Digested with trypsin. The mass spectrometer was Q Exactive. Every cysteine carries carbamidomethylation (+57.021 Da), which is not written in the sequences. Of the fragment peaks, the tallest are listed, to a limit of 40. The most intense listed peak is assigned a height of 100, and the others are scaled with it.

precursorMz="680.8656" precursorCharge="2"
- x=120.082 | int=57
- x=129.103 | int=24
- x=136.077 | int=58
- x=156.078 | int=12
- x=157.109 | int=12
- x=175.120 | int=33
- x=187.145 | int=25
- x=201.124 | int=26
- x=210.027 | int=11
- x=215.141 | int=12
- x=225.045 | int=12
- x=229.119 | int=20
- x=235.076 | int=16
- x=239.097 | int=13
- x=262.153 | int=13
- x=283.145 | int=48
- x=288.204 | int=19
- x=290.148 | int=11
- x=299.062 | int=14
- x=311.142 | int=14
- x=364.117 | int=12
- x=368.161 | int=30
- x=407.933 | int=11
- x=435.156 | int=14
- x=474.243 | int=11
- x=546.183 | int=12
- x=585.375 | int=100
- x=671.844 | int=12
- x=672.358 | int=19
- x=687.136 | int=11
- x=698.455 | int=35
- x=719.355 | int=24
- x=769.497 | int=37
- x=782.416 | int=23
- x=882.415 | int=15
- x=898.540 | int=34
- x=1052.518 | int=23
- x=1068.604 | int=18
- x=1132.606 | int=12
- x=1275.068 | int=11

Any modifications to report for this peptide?
Yes. To be listed: oxidation on M4.

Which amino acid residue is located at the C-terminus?
R, that is, arginine.

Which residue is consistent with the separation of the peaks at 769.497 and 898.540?
That is a gap of 129.043, so it matches glutamate (E) (residue mass 129.043).

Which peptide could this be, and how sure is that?
VESM(ox)EALPILSR
Confidence in the match: secure
Alternatives: none close

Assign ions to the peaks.
157.109 y1-H2O
175.120 y1
201.124 a2
229.119 b2
262.153 y2
364.117 int(ESM(ox))
435.156 int(SM(ox)EA)
585.375 y5
672.358 prec-NH3 2+
698.455 y6
769.497 y7
898.540 y8
1068.604 y10-CH4SO
1132.606 y10
Another precursor seems to contribute: FYGLYCVQAGGK (2+), giving b2 311.142, b3 368.161, y7 719.355, y8 882.415, y10 1052.518